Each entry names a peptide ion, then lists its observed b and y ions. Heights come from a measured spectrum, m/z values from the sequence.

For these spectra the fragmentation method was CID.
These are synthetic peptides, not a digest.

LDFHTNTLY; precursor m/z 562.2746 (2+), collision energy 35
182.081 (34) <y1>
229.118 (3) <b2>
295.165 (8) <y2>
396.213 (2) <y3>
415.196 (12) <b7^2>
471.738 (50) <b8^2>
510.256 (6) <y4>
513.246 (3) <b4>
611.304 (2) <y5>
614.293 (17) <b5>
728.336 (5) <b6>
829.384 (35) <b7>
895.431 (4) <y7>
942.468 (100) <b8>

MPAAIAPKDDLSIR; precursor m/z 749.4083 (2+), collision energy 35
300.138 (6) <b3>
371.175 (11) <b4>
375.235 (3) <y3>
423.738 (13) <y7^2>
472.264 (5) <y8^2>
484.259 (14) <b5>
488.319 (33) <y4>
505.752 (2) <b10^2>
507.783 (3) <y9^2>
555.296 (19) <b6>
562.294 (2) <b11^2>
564.325 (3) <y10^2>
599.843 (8) <y11^2>
603.346 (14) <y5>
605.810 (2) <b12^2>
635.362 (27) <y12^2>
652.349 (3) <b7>
662.352 (3) <b13^2>
683.888 (31) <y13^2>
718.373 (20) <y6>
780.444 (2) <b8>
846.468 (3) <y7>
895.471 (8) <b9>
943.521 (100) <y8>
1010.498 (24) <b10>
1014.558 (71) <y9>
1123.582 (3) <b11>
1127.642 (23) <y10>
1198.679 (8) <y11>
1269.716 (8) <y12>
1323.698 (5) <b13>

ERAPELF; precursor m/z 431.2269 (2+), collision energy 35
166.086 (67) <y1>
279.170 (10) <y2>
286.151 (7) <b2>
348.687 (21) <b6^2>
357.188 (13) <b3>
366.706 (3) <y6^2>
408.213 (4) <y3>
454.241 (1) <b4>
576.303 (11) <y5>
583.283 (12) <b5>
696.367 (100) <b6>

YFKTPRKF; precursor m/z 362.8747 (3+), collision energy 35
166.086 (7) <y1>
270.644 (2) <b4^2>
274.171 (2) <y4^2>
294.181 (1) <y2>
311.139 (15) <b2>
324.695 (13) <y5^2>
388.742 (98) <y6^2>
397.221 (2) <b6^2>
439.234 (2) <b3>
450.282 (2) <y3>
461.269 (14) <b7^2>
462.277 (100) <y7^2>
540.282 (2) <b4>
547.335 (14) <y4>
648.383 (16) <y5>